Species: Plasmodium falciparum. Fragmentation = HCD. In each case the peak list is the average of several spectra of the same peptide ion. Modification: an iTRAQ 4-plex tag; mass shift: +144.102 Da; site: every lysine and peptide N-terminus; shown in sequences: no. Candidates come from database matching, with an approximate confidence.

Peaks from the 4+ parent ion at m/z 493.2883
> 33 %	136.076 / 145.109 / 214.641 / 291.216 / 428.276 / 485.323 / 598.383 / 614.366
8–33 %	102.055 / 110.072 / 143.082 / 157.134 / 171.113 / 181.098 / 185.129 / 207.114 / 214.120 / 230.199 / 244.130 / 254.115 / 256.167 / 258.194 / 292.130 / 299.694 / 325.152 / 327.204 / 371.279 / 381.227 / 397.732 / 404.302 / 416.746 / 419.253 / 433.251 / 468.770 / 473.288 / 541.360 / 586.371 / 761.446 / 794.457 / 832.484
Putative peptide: IINEPTAAAIAYGLHK (confidence 99%)
Modifications: only the fixed ones | Chemical formula: C85[13C]6H148N22[15N]2O24 | Calculated mass: 1969.1240 Da | Share of listed intensity explained: 89% | Bond coverage: 11 of 15
Annotated peaks:
m/z 102.06: imm E
m/z 110.07: imm H
m/z 136.08: imm Y
m/z 143.08: int(AA)
m/z 145.11: whole tag
m/z 157.13: int(AI-CO)
m/z 171.11: int(GL)
m/z 185.13: int(AI)
m/z 214.12: int(AAA)
m/z 214.64: y2++
m/z 230.20: a1
m/z 244.13: int(TAA)
m/z 256.17: int(AAI)
m/z 258.19: b1
m/z 291.22: y1
m/z 292.13: int(AYG)
m/z 299.69: y4++
m/z 327.20: int(AAAI)
m/z 371.28: b2
m/z 381.23: y5++
m/z 416.75: y6++
m/z 428.28: y2
m/z 473.29: y7++
m/z 485.32: b3
m/z 541.36: y3
m/z 586.37: a4
m/z 598.38: y4
m/z 614.37: b4
m/z 761.45: y5
m/z 794.46: b6-H2O
m/z 832.48: y6